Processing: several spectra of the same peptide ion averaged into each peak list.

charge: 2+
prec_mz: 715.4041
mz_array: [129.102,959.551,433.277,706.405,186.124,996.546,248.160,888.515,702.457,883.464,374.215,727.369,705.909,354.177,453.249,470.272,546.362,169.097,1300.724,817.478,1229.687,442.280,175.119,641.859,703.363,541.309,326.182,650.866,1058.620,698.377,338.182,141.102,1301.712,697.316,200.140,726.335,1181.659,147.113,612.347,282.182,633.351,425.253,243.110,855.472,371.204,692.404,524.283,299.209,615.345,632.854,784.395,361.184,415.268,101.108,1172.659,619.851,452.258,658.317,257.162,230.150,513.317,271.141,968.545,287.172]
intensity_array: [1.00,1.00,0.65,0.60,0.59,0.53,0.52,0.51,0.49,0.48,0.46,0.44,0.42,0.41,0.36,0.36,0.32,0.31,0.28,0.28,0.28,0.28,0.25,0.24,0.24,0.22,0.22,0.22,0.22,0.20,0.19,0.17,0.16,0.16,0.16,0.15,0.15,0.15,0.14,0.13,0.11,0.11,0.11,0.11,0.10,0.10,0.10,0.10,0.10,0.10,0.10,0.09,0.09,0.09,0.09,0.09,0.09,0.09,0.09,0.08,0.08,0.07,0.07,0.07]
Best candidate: KAGNVAADGVIK(+58.01)TK 0.99
PTMs: carboxymethylation on K12
Molecular formula: C61H108N18O21
Monoisotopic mass: 1428.7936 Da
Share of listed intensity explained: 43%
Bonds covered: 13 of 13
Organism: Escherichia coli
Explained peaks: a1 101.11, y1-H2O 129.10, y1 147.11, b2 200.14, y2-H2O 230.15, internal-AGN 243.11, y2 248.16, b3 257.16, internal-GNV 271.14, b4-NH3 354.18, b4 371.20, a5 442.28, b5-H2O 452.26, b5-NH3 453.25, b5 470.27, a6 513.32, b6-NH3 524.28, b6 541.31, b7 612.35, b13-H2O²⁺ 633.35, precursor-H2O²⁺ 706.41, b8 727.37, b9 784.40, a10 855.47, b10 883.46, a11 968.55, b11 996.55, y13 1301.71

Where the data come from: Organism: Escherichia coli. Fragmentation by HCD.